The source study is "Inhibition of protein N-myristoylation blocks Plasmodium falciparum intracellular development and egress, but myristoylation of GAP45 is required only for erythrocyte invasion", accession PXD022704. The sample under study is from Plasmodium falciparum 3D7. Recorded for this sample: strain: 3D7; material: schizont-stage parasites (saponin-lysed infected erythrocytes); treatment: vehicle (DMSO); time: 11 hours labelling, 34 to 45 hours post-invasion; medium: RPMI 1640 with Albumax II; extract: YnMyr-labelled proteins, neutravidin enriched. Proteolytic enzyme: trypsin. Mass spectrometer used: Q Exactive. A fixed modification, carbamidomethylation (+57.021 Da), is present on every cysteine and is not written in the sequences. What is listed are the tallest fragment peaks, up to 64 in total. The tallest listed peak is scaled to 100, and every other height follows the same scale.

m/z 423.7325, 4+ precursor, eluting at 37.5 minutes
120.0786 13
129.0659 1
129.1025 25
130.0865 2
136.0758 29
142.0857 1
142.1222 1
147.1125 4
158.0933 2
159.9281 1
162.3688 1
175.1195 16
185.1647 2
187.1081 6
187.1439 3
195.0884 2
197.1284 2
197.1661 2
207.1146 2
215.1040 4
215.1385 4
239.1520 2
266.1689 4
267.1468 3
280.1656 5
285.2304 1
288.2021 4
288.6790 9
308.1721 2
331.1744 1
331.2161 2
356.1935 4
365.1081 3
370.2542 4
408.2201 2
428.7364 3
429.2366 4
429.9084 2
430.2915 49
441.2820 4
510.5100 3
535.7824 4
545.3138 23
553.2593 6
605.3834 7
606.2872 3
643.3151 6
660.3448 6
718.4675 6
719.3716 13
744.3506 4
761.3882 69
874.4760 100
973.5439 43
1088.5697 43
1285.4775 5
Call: LKQAYDVLTDDVRR
How sure: very high
Close rivals: none close
Modified residues: none | Molecular formula: C73H122N22O24 | Bonds covered: 10 of 13 | Species: Plasmodium falciparum
Assigned peaks:
y1+: 175.1195
y2+: 331.2161
y3+: 430.2915
y4+: 545.3138
y5+: 660.3448
y6+: 761.3882
y7+: 874.4760
y8+: 973.5439
y9+: 1088.5697
b4+: 441.2820
b6+: 719.3716
y1-NH3+: 158.0933
y5-NH3+: 643.3151
y6-NH3+: 744.3506
y7-H2O++: 428.7364
y9-H2O++: 535.7824
internal-DV-CO: 187.1081
internal-LT-CO: 187.1439
internal-LT-H2O: 197.1284
internal-DV: 215.1040
internal-LT: 215.1385
internal-DVLT: 429.2366
immonium Y: 136.0758